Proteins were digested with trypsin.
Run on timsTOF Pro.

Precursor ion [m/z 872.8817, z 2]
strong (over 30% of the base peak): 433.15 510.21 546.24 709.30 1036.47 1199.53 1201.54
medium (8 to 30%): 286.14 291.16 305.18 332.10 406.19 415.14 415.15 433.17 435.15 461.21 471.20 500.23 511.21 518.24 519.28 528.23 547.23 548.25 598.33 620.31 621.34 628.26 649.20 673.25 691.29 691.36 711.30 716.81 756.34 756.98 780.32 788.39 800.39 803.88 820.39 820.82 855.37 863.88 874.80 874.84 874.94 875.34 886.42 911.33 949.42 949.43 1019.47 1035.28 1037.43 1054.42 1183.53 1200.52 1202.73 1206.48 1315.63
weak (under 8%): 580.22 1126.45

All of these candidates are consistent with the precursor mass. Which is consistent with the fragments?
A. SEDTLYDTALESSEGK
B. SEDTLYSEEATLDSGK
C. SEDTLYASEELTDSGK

The answer is SEDTLYSEEATLDSGK, option B. Series b and y, matched ions: 6 for A, 12 for B and 7 for C.

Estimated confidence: 0.99
Identified fragments:
291.16,y3
406.19,y4
519.28,y5
620.31,y6
691.36,y7
820.39,y8
949.43,y9
1036.47,y10
1199.53,y11
332.10,b3
433.15,b4
546.24,b5
709.30,b6
1054.42,b9
756.34,y14-NH3 2+
415.15,b4-H2O
528.23,b5-H2O
691.29,b6-H2O
518.24,a5
863.88,precursor-H2O 2+